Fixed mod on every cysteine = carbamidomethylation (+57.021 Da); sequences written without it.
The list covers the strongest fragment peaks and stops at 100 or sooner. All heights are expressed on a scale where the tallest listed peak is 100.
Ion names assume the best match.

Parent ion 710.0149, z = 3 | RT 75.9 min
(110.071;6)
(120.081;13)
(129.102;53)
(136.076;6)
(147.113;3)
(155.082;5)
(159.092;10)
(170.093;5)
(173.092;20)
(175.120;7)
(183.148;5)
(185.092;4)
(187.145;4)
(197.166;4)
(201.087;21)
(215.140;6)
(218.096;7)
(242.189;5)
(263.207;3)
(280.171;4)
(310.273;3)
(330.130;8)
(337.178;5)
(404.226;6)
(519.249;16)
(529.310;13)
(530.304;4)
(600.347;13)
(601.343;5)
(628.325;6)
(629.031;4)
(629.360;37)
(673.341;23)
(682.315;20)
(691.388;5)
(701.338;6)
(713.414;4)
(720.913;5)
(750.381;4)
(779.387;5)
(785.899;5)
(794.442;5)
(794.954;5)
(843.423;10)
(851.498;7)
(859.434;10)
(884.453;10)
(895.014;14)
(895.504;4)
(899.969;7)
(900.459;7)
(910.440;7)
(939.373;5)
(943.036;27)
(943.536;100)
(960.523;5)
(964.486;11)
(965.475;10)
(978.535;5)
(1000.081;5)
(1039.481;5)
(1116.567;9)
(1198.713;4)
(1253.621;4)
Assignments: 175.120 y1; 673.341 y5; 337.178 y5++; 859.434 y6; 1116.567 y9; 1253.621 y10; 750.381 y12++; 785.899 y13++; 843.423 y14++; 899.969 y15++; 964.486 y16++; 201.087 b2; 330.130 b3; 173.092 a2; 110.071 H immonium; 120.081 F immonium; 159.092 W immonium
Best hit: AEEIDAVFHGTVWPQICR, 99%
Modified residues: only the fixed ones
Theoretical neutral mass: 2127.0208 Da
Precursor mass error: +1.0 ppm
Bond coverage: 10 of 17
Protein: Small subunit processome component 20 homolog (Utp20, Q5XG71)
Protein's organism: Mus musculus
Precursor neutral mass: 2127.023 Da
Residues whose order the peaks leave open: A1-E2, V7-F8, G10-V12, P14-C17

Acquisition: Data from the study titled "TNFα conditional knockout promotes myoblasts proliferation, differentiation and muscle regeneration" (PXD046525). Organism of origin: Mus musculus. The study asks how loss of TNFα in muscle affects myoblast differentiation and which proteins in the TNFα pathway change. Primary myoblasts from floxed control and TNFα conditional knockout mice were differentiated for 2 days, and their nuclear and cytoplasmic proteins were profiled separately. Experimental condition: material: primary myoblasts; genotype: floxed control (Tnf flox); time: 2 days differentiation; extract: nuclear protein fraction. The digestion used trypsin. Tandem mass spectra were obtained on Orbitrap Exploris 480 by means of HCD fragmentation.